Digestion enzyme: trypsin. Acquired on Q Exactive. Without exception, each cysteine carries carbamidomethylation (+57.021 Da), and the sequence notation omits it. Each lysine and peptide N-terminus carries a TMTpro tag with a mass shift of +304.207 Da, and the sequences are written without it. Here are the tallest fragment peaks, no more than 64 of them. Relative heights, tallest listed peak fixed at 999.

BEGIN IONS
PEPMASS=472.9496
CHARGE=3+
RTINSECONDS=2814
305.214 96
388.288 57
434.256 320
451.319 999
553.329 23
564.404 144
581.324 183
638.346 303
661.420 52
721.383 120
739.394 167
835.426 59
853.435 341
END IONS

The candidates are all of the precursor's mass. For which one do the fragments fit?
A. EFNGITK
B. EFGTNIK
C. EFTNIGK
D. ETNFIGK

Result: B, EFGTNIK. Matching the b and y ions to the spectrum gives 3 for A, 7 for B, 3 for C and 2 for D.

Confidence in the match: 99%
Annotated peaks: 451.32: y1; 853.44: b5; 434.26: b1; 638.35: b3; 581.32: b2; 739.39: b4; 564.40: y2; 721.38: b4-H2O; 305.21: intact tag; 835.43: b5-H2O; 661.42: y3-NH3; 553.33: a2